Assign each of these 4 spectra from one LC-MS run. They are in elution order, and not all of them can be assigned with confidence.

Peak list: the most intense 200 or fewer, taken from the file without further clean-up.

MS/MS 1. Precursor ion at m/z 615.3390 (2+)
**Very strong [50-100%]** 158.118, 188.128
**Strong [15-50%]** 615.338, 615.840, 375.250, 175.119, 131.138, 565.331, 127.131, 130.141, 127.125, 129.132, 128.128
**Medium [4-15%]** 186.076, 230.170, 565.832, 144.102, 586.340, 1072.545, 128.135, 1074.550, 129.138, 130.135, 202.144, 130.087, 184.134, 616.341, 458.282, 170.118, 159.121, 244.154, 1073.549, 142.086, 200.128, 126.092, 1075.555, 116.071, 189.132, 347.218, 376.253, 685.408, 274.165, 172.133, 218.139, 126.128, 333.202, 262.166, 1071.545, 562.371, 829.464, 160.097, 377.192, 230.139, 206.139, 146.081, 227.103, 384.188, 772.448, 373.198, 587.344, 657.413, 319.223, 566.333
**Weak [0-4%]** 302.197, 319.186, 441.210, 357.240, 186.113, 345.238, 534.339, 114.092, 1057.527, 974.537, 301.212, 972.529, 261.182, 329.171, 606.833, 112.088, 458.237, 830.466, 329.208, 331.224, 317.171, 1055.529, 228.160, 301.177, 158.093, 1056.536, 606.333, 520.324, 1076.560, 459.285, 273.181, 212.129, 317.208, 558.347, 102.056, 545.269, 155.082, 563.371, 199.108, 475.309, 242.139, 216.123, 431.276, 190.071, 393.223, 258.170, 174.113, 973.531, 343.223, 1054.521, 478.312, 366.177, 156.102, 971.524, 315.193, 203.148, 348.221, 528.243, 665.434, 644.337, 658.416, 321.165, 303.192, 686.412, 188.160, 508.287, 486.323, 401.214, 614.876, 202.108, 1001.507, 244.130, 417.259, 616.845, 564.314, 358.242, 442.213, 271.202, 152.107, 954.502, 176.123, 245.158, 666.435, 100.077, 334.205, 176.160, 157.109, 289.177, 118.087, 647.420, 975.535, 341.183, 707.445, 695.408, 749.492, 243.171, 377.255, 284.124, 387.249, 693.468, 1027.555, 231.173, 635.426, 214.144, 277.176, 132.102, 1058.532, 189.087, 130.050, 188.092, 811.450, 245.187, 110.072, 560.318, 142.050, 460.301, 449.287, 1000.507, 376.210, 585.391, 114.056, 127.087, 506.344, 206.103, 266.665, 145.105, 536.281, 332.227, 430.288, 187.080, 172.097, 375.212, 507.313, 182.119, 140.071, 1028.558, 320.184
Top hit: (+229.16)-K(+100.02)QVSGPER (0.40)
Assigned peaks:
| m/z | ion |
|---|---|
| 102.056 | Imm-E |
| 112.088 | Imm-R-NH3 |
| 126.128 | reporter ion |
| 127.125 | reporter ion |
| 127.131 | reporter ion |
| 128.128 | reporter ion |
| 128.135 | reporter ion |
| 129.132 | reporter ion |
| 129.138 | reporter ion |
| 130.135 | reporter ion |
| 130.141 | reporter ion |
| 131.138 | reporter ion |
| 157.109 | y1-H2O+ |
| 158.093 | y1-NH3+ |
| 175.119 | y1+ |
| 176.123 | y1+ isotope |
| 230.170 | cleaved tag |
| 231.173 | cleaved tag isotope |
| 384.188 | y3-NH3+ |
| 401.214 | y3+ |
| 430.288 | a1+ |
| 441.210 | y4-NH3+ |
| 442.213 | y4-NH3+ isotope |
| 458.237 | y4+ |
| 458.282 | b1+ |
| 459.285 | b1+ isotope |
| 528.243 | y5-NH3+ |
| 545.269 | y5+ |
| 558.347 | a2+ |
| 586.340 | b2+ |
| 587.344 | b2+ isotope |
| 606.333 | precursor-H2O++ |
| 606.833 | precursor-H2O++ isotope |
| 615.338 | precursor++ |
| 615.840 | precursor++ isotope |
| 616.341 | precursor++ 2nd isotope |
| 616.845 | precursor++ 3rd isotope |
| 644.337 | y6+ |
| 657.413 | a3+ |
| 658.416 | a3+ isotope |
| 685.408 | b3+ |
| 686.412 | b3+ isotope |
| 772.448 | b4+ |
| 811.450 | b5-H2O+ |
| 829.464 | b5+ |
| 830.466 | b5+ isotope |

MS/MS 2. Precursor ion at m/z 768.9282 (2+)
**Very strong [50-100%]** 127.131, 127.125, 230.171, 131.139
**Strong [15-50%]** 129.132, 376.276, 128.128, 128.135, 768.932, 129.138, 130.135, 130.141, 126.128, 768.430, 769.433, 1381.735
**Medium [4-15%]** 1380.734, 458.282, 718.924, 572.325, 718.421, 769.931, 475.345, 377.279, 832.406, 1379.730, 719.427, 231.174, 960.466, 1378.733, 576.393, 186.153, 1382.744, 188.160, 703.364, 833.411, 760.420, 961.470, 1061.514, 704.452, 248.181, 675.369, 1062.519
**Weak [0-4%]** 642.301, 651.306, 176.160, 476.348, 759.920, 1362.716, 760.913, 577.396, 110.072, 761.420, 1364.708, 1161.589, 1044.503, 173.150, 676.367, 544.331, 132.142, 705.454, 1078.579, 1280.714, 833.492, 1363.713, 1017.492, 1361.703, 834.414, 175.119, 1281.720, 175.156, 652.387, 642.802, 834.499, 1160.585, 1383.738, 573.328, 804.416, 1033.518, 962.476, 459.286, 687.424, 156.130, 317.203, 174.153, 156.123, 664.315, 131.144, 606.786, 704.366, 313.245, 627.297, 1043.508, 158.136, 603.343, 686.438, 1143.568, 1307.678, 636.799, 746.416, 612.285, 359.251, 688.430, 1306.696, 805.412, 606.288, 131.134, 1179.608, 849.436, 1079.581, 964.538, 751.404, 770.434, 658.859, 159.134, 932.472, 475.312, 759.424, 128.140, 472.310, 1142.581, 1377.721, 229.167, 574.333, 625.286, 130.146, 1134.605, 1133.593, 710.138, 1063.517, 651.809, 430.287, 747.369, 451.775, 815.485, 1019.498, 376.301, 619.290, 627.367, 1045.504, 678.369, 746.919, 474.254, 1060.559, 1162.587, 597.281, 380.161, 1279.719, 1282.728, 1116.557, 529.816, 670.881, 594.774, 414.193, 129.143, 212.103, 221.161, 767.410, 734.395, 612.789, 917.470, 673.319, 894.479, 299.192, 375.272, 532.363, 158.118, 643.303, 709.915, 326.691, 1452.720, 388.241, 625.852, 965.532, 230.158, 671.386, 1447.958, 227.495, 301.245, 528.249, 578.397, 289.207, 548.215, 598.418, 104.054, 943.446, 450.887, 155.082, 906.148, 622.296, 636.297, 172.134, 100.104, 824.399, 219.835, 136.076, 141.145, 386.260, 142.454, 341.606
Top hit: (+229.16)-K(+100.02)NMEQTVK(+229.16) isolated at M+1 (0.90)
Molecular formula: C60[13C]8H116N14[15N]2O21S
Bond coverage: 7 of 7
Order not shown by the fragments: none
Assigned peaks:
| m/z | ion |
|---|---|
| 104.054 | Imm-M |
| 126.128 | reporter ion |
| 127.125 | reporter ion |
| 127.131 | reporter ion |
| 128.128 | reporter ion |
| 128.135 | reporter ion |
| 128.140 | reporter ion |
| 129.132 | reporter ion |
| 129.138 | reporter ion |
| 129.143 | reporter ion |
| 130.135 | reporter ion |
| 130.141 | reporter ion |
| 130.146 | reporter ion |
| 131.134 | reporter ion |
| 131.139 | reporter ion |
| 131.144 | reporter ion |
| 132.142 | reporter ion isotope |
| 230.171 | cleaved tag |
| 231.174 | cleaved tag isotope |
| 359.251 | y1-NH3+ |
| 376.276 | y1+ |
| 377.279 | y1+ isotope |
| 430.287 | a1+ |
| 458.282 | b1+ |
| 459.286 | b1+ isotope |
| 474.254 | y6-NH3++ |
| 475.345 | y2+ |
| 476.348 | y2+ isotope |
| 544.331 | a2+ |
| 572.325 | b2+ |
| 573.328 | b2+ isotope |
| 574.333 | b2+ 2nd isotope |
| 576.393 | y3+ |
| 577.396 | y3+ isotope |
| 578.397 | y3+ 2nd isotope |
| 675.369 | a3+ |
| 676.367 | a3+ isotope |
| 686.438 | y4-H2O+ |
| 687.424 | y4-NH3+ |
| 688.430 | y4-NH3+ isotope |
| 703.364 | b3+ |
| 704.366 | b3+ isotope |
| 704.452 | y4+ |
| 705.454 | y4+ isotope |
| 759.424 | precursor-H2O++ |
| 759.920 | precursor-NH3++ |
| 760.420 | precursor-NH3++ isotope |
| 768.430 | precursor++ |
| 768.932 | precursor++ isotope |
| 769.433 | precursor++ 2nd isotope |
| 769.931 | precursor++ 3rd isotope |
| 804.416 | a4+ |
| 805.412 | a4+ isotope |
| 815.485 | y5-H2O+ |
| 832.406 | b4+ |
| 833.411 | b4+ isotope |
| 833.492 | y5+ |
| 834.414 | b4+ 2nd isotope |
| 834.499 | y5+ isotope |
| 932.472 | a5+ |
| 943.446 | b5-NH3+ |
| 960.466 | b5+ |
| 961.470 | b5+ isotope |
| 962.476 | b5+ 2nd isotope |
| 964.538 | y6+ |
| 1033.518 | a6+ |
| 1043.508 | b6-H2O+ |
| 1044.503 | b6-H2O+ isotope |
| 1045.504 | b6-H2O+ 2nd isotope |
| 1060.559 | y7-H2O+ |
| 1061.514 | b6+ |
| 1062.519 | b6+ isotope |
| 1063.517 | b6+ 2nd isotope |
| 1078.579 | y7+ |
| 1079.581 | y7+ isotope |
| 1142.581 | b7-H2O+ |
| 1143.568 | b7-NH3+ |
| 1160.585 | b7+ |
| 1161.589 | b7+ isotope |
| 1162.587 | b7+ 2nd isotope |

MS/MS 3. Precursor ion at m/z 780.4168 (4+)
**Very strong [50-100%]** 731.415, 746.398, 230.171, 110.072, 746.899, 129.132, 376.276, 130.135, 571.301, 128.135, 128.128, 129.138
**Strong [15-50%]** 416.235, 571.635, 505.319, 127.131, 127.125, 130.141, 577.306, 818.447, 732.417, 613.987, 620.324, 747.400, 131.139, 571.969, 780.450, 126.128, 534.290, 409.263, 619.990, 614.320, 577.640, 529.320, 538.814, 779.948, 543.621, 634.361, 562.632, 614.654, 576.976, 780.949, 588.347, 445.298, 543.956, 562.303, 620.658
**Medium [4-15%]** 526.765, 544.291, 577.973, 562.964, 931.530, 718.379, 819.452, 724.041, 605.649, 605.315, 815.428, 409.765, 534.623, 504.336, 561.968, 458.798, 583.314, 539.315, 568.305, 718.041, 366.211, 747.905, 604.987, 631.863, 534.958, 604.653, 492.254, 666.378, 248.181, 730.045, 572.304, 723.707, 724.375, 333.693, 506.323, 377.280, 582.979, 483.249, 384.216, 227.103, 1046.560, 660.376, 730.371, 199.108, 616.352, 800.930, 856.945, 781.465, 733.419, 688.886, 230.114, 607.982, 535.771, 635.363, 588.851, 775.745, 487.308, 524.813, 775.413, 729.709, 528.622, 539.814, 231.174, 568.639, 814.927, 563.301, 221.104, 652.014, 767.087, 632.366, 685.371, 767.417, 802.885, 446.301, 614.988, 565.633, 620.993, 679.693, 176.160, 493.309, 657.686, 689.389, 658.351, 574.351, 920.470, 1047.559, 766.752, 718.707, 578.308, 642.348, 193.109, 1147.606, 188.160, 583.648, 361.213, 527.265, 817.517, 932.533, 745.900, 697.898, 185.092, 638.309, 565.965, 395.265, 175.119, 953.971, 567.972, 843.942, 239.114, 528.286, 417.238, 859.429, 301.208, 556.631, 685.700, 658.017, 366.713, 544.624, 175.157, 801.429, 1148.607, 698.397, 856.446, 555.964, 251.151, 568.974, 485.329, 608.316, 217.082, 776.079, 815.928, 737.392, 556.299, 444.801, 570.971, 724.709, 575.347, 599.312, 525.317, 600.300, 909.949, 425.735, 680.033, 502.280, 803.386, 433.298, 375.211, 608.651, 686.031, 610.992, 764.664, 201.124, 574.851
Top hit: (+229.16)-TK(+229.16)EVC(+57.02)VSGGDHTQLTDLSPEEK(+229.16) isolated at M+1 (0.99)
Molecular formula: C124[13C]12H224N31[15N]3O46S
Bond coverage: 19 of 21
From protein: A-kinase anchor protein 12 (Akap12, Q9WTQ5)
Position in protein: 450-471
Order not shown by the fragments: T1-E3
Assigned peaks:
| m/z | ion |
|---|---|
| 110.072 | Imm-H |
| 126.128 | reporter ion |
| 127.125 | reporter ion |
| 127.131 | reporter ion |
| 128.128 | reporter ion |
| 128.135 | reporter ion |
| 129.132 | reporter ion |
| 129.138 | reporter ion |
| 130.135 | reporter ion |
| 130.141 | reporter ion |
| 131.139 | reporter ion |
| 185.092 | internal SP |
| 199.108 | internal PE-CO |
| 201.124 | internal LS |
| 217.082 | internal TD |
| 221.104 | internal HT-H2O |
| 227.103 | internal PE |
| 230.114 | internal TQ |
| 230.171 | cleaved tag |
| 231.174 | cleaved tag isotope |
| 239.114 | internal HT |
| 366.211 | y4++ |
| 366.713 | y4++ isotope |
| 376.276 | y1+ |
| 377.280 | y1+ isotope |
| 409.263 | b3++ |
| 409.765 | b3++ isotope |
| 458.798 | b4++ |
| 487.308 | y2-H2O+ |
| 505.319 | y2+ |
| 506.323 | y2+ isotope |
| 538.814 | b5++ |
| 539.315 | b5++ isotope |
| 539.814 | b5++ 2nd isotope |
| 543.621 | b11+++ |
| 543.956 | b11+++ isotope |
| 544.291 | b11+++ 2nd isotope |
| 544.624 | b11+++ 3rd isotope |
| 577.306 | b12+++ |
| 577.640 | b12+++ isotope |
| 577.973 | b12+++ 2nd isotope |
| 578.308 | b12+++ 3rd isotope |
| 588.347 | b6++ |
| 588.851 | b6++ isotope |
| 600.300 | y14+++ |
| 616.352 | y3-H2O+ |
| 619.990 | b13+++ |
| 620.324 | b13+++ isotope |
| 620.658 | b13+++ 2nd isotope |
| 620.993 | b13+++ 3rd isotope |
| 631.863 | b7++ |
| 632.366 | b7++ isotope |
| 634.361 | y3+ |
| 635.363 | y3+ isotope |
| 657.686 | b14+++ |
| 658.017 | b14+++ isotope |
| 658.351 | b14+++ 2nd isotope |
| 660.376 | b8++ |
| 688.886 | b9++ |
| 689.389 | b9++ isotope |
| 729.709 | b16+++ |
| 730.045 | b16+++ isotope |
| 731.415 | y4+ |
| 732.417 | y4+ isotope |
| 733.419 | y4+ 2nd isotope |
| 737.392 | b10-H2O++ |
| 746.398 | b10++ |
| 746.899 | b10++ isotope |
| 747.400 | b10++ 2nd isotope |
| 747.905 | b10++ 3rd isotope |
| 814.927 | b11++ |
| 815.428 | b11++ isotope |
| 815.928 | b11++ 2nd isotope |
| 817.517 | b3+ |
| 818.447 | y5+ |
| 819.452 | y5+ isotope |
| 856.446 | b12-H2O++ |
| 856.945 | b12-NH3++ |
| 920.470 | b13-H2O++ |
| 931.530 | y6+ |
| 932.533 | y6+ isotope |
| 1046.560 | y7+ |
| 1047.559 | y7+ isotope |
| 1147.606 | y8+ |
| 1148.607 | y8+ isotope |

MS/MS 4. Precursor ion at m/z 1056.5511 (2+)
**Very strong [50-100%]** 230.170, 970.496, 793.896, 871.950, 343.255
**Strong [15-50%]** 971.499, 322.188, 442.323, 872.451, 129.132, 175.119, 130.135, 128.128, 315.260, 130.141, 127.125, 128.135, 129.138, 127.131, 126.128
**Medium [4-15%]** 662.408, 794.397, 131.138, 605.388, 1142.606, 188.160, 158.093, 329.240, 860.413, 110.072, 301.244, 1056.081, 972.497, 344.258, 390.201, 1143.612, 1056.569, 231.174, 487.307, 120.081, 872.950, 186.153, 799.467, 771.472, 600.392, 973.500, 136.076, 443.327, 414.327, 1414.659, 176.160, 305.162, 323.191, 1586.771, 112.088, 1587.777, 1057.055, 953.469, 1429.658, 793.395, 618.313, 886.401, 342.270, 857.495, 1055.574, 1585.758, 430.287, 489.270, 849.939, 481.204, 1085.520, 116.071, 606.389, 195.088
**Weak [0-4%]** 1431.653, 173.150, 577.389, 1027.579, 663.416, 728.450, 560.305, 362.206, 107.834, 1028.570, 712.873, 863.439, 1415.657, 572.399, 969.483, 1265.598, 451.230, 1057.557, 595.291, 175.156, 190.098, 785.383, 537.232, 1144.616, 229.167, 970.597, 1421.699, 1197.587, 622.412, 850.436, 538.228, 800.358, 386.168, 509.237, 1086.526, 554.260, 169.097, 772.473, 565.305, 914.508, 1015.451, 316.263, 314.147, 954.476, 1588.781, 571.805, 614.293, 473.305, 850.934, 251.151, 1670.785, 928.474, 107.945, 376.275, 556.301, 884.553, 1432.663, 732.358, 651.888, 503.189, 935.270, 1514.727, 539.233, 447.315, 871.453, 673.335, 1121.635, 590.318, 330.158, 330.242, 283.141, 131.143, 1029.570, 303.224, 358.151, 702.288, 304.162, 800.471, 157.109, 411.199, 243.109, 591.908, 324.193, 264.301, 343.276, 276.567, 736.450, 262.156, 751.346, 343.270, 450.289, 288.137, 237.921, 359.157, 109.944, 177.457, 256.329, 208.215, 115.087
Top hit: (+229.16)-IVYGHLDDPANQE(+14.02)IER (0.45); or (+229.16)-IVYGHLDDPANQEIE(+14.02)R (0.45)
Localization is not certain.
From protein: Aconitate hydratase, mitochondrial (Aco2, Q99KI0)
Position in protein: 69-84
Assigned peaks, assuming the first:
| m/z | ion |
|---|---|
| 110.072 | Imm-H |
| 112.088 | Imm-R-NH3 |
| 126.128 | reporter ion |
| 127.125 | reporter ion |
| 127.131 | reporter ion |
| 128.128 | reporter ion |
| 128.135 | reporter ion |
| 129.132 | reporter ion |
| 129.138 | reporter ion |
| 130.135 | reporter ion |
| 130.141 | reporter ion |
| 131.138 | reporter ion |
| 131.143 | reporter ion |
| 136.076 | Imm-Y |
| 157.109 | y1-H2O+ |
| 158.093 | y1-NH3+ |
| 175.119 | y1+ |
| 230.170 | cleaved tag |
| 231.174 | cleaved tag isotope |
| 283.141 | internal PAN |
| 304.162 | y2+ |
| 314.147 | internal ANQ |
| 315.260 | a1+ |
| 316.263 | a1+ isotope |
| 343.255 | b1+ |
| 344.258 | b1+ isotope |
| 358.151 | internal YGH |
| 386.168 | internal NQE(+14.02) |
| 411.199 | internal PANQ |
| 414.327 | a2+ |
| 442.323 | b2+ |
| 443.327 | b2+ isotope |
| 481.204 | internal HLDD |
| 554.260 | internal PANQE(+14.02) |
| 560.305 | y4+ |
| 571.805 | b8++ |
| 577.389 | a3+ |
| 605.388 | b3+ |
| 606.389 | b3+ isotope |
| 662.408 | b4+ |
| 663.416 | b4+ isotope |
| 712.873 | b11++ |
| 771.472 | a5+ |
| 772.473 | a5+ isotope |
| 785.383 | y6-NH3+ |
| 799.467 | b5+ |
| 800.471 | b5+ isotope |
| 953.469 | y8-NH3+ |
| 954.476 | y8-NH3+ isotope |
| 970.496 | y8+ |
| 971.499 | y8+ isotope |
| 972.497 | y8+ 2nd isotope |
| 973.500 | y8+ 3rd isotope |
| 1027.579 | b7+ |
| 1085.520 | y9+ |
| 1086.526 | y9+ isotope |
| 1142.606 | b8+ |
| 1143.612 | b8+ isotope |
| 1144.616 | b8+ 2nd isotope |
| 1670.785 | y14+ |

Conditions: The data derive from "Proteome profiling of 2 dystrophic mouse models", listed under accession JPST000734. The specimen is from Mus musculus. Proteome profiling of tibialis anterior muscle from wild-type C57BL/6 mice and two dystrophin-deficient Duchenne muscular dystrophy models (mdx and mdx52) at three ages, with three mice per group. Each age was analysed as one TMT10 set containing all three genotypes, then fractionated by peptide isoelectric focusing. Sample conditions: strain: C57BL/6 background; material: tibialis anterior muscle; health: mixed: healthy and Duchenne muscular dystrophy models; time: 16 weeks of age; multiplexed genotypes: wild type, mdx, mdx52 (3 mice each); fraction: IEF fraction 50. The enzyme used for digestion was trypsin. Fragmentation: HCD; instrument: Q Exactive.